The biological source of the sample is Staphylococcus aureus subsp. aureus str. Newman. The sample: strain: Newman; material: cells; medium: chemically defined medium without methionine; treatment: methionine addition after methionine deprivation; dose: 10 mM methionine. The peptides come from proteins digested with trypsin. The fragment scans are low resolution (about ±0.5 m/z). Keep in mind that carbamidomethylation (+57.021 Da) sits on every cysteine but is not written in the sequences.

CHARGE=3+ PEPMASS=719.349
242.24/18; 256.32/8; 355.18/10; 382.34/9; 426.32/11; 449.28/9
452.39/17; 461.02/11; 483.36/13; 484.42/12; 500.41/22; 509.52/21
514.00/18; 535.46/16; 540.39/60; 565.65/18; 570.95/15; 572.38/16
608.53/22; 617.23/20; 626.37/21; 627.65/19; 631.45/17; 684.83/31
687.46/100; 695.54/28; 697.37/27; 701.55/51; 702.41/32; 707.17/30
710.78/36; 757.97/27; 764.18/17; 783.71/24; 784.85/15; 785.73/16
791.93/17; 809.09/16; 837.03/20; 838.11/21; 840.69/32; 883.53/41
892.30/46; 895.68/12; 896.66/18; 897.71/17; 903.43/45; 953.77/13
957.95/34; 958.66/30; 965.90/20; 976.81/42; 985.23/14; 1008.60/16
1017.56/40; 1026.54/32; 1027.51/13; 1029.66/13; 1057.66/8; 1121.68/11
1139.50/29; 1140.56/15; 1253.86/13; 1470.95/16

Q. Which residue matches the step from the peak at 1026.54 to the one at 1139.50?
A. The interval measures 112.96 and matches leucine or isoleucine (L/I), residue mass 113.08.

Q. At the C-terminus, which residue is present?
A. R, arginine.

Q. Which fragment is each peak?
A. 242.24 [y2], 355.18 [y3], 449.28 [b4], 452.39 [y8^2], 483.36 [y4], 500.41 [y9-H2O^2], 509.52 [y9^2], 540.39 [y5], 627.65 [b10^2], 687.46 [y6], 697.37 [a6], 809.09 [b13^2], 903.43 [y8], 957.95 [b16^2], 1008.60 [b8-H2O], 1017.56 [y9], 1026.54 [b8], 1027.51 [b8 M+1], 1139.50 [b9], 1140.56 [b9 M+1]

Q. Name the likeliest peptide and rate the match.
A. VSFDYIDWINSEFGQIGR(+10) (confident)

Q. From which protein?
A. Uncharacterized protein (NWMN_0229, A0A0H3K5X4), residues 112 to 129.

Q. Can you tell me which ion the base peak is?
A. At m/z 687.46: y6, corresponding to the last 6 residues (FGQIGR), charge 1+.